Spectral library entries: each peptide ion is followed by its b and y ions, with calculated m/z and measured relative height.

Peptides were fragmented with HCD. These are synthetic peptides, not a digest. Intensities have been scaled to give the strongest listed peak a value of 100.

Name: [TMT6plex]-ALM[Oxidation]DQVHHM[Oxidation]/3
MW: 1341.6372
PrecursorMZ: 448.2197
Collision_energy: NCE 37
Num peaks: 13
166.05 16 y1
220.59 2 y3^2
301.21 55 b1
303.11 31 y2
414.29 100 b2
440.17 17 y3
539.24 7 y4
561.33 15 b3
589.30 5 b8^2
676.35 13 b4
782.33 3 y6
804.41 7 b5
903.48 2 b6

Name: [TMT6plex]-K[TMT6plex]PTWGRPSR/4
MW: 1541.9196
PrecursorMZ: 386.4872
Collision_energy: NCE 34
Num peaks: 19
175.12 39 y1
180.11 12 y3^2
258.16 4 y4^2
262.15 12 y2
286.67 3 y5^2
294.22 63 b1^2
319.51 1 y8^3
342.74 4 b2^2
359.20 100 y3
379.71 14 y6^2
393.27 66 b3^2
395.58 31 b6^3
427.93 3 b7^3
430.23 12 y7^2
478.76 93 y8^2
486.31 16 b4^2
514.82 22 b5^2
587.43 5 b1
956.51 4 y8

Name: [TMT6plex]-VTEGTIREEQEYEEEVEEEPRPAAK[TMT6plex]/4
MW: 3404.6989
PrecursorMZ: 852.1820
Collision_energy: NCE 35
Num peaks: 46
308.21 9 y4^2
329.24 22 b1
376.28 18 y1
386.26 4 y5^2
430.29 8 b2
434.78 100 y6^2
447.31 15 y2
493.80 7 b7^2
499.30 12 y7^2
518.35 9 y3
558.32 4 b8^2
559.33 13 b3
563.82 16 y8^2
615.40 69 y4
622.84 8 b9^2
628.35 4 y9^2
677.88 9 y10^2
686.87 4 b10^2
717.40 19 b5
742.40 6 y11^2
751.39 13 b11^2
806.92 7 y12^2
830.48 11 b6
832.92 8 b12^2
868.56 7 y6
871.44 6 y13^2
897.44 12 b13^2
931.11 2 b21^3
949.80 2 y22^3
952.98 7 y14^2
961.96 13 b14^2
963.46 5 b22^3
1017.50 9 y15^2
1026.48 21 b15^2
1076.02 6 b16^2
1081.53 3 y16^2
1140.54 8 b17^2
1205.06 4 b18^2
1210.57 2 y18^2
1244.67 1 b9
1255.68 3 y9
1269.58 4 b19^2
1318.11 1 b20^2
1372.73 1 b10
1501.77 2 b11
1539.24 4 y24^2

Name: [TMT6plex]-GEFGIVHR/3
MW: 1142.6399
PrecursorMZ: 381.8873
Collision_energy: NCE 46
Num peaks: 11
156.59 9 y2^2
175.12 76 y1
206.13 1 y3^2
287.19 48 b1
312.18 25 y2
411.25 23 y3
416.23 100 b2
524.33 2 y4
563.30 23 b3
581.35 3 y5
620.32 16 b4

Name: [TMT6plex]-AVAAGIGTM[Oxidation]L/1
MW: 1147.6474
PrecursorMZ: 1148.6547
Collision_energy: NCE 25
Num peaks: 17
279.14 3 y2
301.21 9 b1
380.18 2 y3
400.28 30 b2
437.21 4 y4
471.31 41 b3
542.35 65 b4
550.29 4 y5
599.37 41 b5
607.31 7 y6
678.35 9 y7
712.46 100 b6
749.39 8 y8
769.48 26 b7
848.45 5 y9
870.52 37 b8
1017.56 23 b9

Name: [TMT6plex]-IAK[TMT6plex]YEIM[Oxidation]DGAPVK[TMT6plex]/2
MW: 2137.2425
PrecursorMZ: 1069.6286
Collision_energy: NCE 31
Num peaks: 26
343.25 13 b1
376.28 46 y1
414.29 6 b2
475.34 2 y2
572.40 83 y3
643.43 7 y4
662.39 2 b7^2
700.46 100 y5
719.90 5 b8^2
748.42 2 b9^2
771.55 17 b3
783.93 7 b10^2
815.48 8 y6
862.99 3 y11^2
881.99 3 b12^2
898.51 16 y12^2
934.61 9 b4
962.52 4 y7
1063.66 17 b5
1075.60 3 y8
1176.74 9 b6
1204.64 2 y9
1323.77 2 b7
1367.71 2 y10
1438.80 13 b8
1566.86 5 b10

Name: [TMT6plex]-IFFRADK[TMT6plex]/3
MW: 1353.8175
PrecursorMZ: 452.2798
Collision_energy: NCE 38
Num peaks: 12
246.15 2 y2^2
343.25 71 b1
359.72 5 y4^2
376.28 100 y1
397.25 35 b4^2
432.77 5 b5^2
433.26 12 y5^2
490.32 65 b2
491.30 70 y2
506.79 37 y6^2
562.34 77 y3
637.39 27 b3

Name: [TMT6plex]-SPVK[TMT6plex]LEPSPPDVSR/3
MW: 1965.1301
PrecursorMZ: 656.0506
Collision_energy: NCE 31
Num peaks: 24
175.12 11 y1
262.15 2 y2
317.20 18 b1
335.68 5 y6^2
361.22 43 y3
427.72 2 y8^2
435.79 11 b4^2
492.34 14 b5^2
556.86 100 b6^2
573.30 2 y5
605.38 4 b7^2
648.90 22 b8^2
670.35 10 y6
727.41 3 y11^2
757.38 3 y7
803.47 47 b11^2
825.47 25 y13^2
853.00 5 b12^2
854.44 54 y8
896.52 9 b13^2
983.48 5 y9
1096.56 4 y10
1112.71 6 b6
1296.79 2 b8

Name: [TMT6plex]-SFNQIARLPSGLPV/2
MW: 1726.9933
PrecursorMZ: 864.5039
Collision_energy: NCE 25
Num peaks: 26
215.14 39 y2
317.20 5 b1
328.22 1 y3
464.27 3 b2
523.80 3 b7^2
569.33 9 y6
578.31 2 b3
580.34 6 b8^2
628.87 2 b9^2
672.39 5 b10^2
682.41 3 y7
700.90 6 b11^2
706.37 3 b4
757.44 100 b12^2
805.96 6 b13^2
819.46 5 b5
838.51 5 y8
890.49 4 b6
909.55 5 y9
1022.64 2 y10
1046.59 3 b7
1150.69 1 y11
1159.68 7 b8
1264.74 2 y12
1411.81 2 y13
1513.87 12 b12

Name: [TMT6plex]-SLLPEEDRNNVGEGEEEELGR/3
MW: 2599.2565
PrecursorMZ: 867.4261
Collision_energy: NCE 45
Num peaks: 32
175.12 52 y1
232.14 16 y2
317.20 91 b1
345.22 35 y3
430.29 100 b2
474.27 21 y4
543.37 80 b3
585.32 3 b8^2
603.31 16 y5
640.42 1 b4
642.34 4 b9^2
699.36 6 b10^2
732.35 11 y6
748.90 2 b11^2
769.47 11 b5
777.41 2 b12^2
794.37 5 y14^2
841.93 3 b13^2
861.39 3 y7
870.44 3 b14^2
898.51 3 b6
916.41 1 y16^2
918.42 17 y8
934.96 2 b15^2
1013.54 5 b7
1029.45 4 y18^2
1047.46 3 y9
1104.48 17 y10
1203.55 6 y11
1213.58 2 b20^2
1317.59 3 y12
1431.63 3 y13

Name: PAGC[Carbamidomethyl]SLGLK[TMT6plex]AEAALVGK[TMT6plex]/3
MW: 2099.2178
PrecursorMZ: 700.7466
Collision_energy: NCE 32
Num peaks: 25
169.10 13 b2
226.12 20 b3
376.28 18 y1
386.15 13 b4
433.30 64 y2
532.37 59 y3
557.32 29 b9^2
592.84 11 b10^2
645.45 32 y4
657.36 22 b11^2
672.93 26 y9^2
692.88 39 b12^2
716.49 35 y5
728.40 38 b13^2
757.99 100 y11^2
784.94 16 b14^2
787.52 37 y6
814.53 21 y12^2
834.47 15 b15^2
858.05 43 y13^2
916.57 19 y7
938.06 11 y14^2
966.57 65 y15^2
987.60 22 y8
1002.09 40 y16^2

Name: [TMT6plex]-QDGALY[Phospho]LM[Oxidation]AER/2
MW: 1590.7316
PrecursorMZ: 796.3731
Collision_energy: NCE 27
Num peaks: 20
175.12 37 y1
304.16 5 y2
358.23 23 b1
375.20 8 y3
473.26 100 b2
522.23 3 y4
530.28 7 b3
601.31 8 b4
635.32 4 y5
714.40 7 b5
878.35 3 y6
957.43 9 b6
991.43 3 y7
1062.47 2 y8
1070.51 5 b7
1119.49 32 y9
1217.55 4 b8
1234.52 8 y10
1288.58 3 b9
1417.63 10 b10

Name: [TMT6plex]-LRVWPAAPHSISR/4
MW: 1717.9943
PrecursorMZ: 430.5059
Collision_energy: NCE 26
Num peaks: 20
175.12 4 y1
250.18 2 b2^2
262.15 3 y2
300.17 3 y5^2
348.69 7 y6^2
375.24 8 y3
392.76 2 b4^2
419.92 9 b9^3
441.28 2 b5^2
448.93 5 b10^3
462.27 47 y4
468.26 3 y9^2
476.80 20 b6^2
512.32 100 b7^2
560.85 10 b8^2
599.33 13 y5
629.37 1 b9^2
696.38 4 y6
952.59 1 b6
1023.63 1 b7

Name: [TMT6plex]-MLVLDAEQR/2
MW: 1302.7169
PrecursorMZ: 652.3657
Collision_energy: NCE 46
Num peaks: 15
175.12 76 y1
303.18 85 y2
361.21 100 b1
432.22 4 y3
474.29 97 b2
503.26 80 y4
573.36 69 b3
618.28 7 y5
686.45 13 b4
731.37 5 y6
801.47 55 b5
830.44 5 y7
872.51 5 b6
943.52 5 y8
1001.55 1 b7